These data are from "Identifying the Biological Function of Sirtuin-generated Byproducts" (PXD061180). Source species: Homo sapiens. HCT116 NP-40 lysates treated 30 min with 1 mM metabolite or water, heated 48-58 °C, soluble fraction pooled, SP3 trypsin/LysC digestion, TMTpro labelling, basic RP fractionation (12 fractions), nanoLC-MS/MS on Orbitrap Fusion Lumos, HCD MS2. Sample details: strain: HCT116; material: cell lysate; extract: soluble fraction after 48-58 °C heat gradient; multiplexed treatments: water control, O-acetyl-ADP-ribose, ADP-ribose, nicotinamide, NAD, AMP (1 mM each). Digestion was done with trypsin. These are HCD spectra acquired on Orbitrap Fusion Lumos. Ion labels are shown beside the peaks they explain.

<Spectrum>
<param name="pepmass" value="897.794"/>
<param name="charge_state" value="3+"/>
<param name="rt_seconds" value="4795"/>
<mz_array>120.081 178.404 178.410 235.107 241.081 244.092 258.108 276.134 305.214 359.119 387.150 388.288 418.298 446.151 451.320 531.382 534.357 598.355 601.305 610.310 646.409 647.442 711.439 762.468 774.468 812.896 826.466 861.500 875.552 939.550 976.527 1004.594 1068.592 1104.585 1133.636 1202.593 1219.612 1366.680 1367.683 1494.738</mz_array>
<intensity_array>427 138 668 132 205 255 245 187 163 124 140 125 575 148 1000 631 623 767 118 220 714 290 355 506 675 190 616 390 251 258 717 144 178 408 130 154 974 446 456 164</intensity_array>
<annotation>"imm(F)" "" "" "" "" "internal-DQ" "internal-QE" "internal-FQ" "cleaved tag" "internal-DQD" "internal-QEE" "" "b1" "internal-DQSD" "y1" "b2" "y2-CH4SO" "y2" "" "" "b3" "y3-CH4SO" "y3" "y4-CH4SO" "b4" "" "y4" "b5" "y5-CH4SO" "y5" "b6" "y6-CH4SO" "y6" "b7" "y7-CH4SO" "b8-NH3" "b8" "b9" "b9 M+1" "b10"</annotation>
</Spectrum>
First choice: [TMTpro]-LLDQSDQDFQEELDLM[Oxidation]K[TMTpro]
Chance of being right: 99%
PTMs: a TMTpro tag on the N-terminus, oxidation on M16 and a TMTpro tag on K17 | Protein: Ras GTPase-activating-like protein IQGAP1 (IQGAP1, P46940) | Protein's organism: Homo sapiens | Cleavage: one end was not made by the enzyme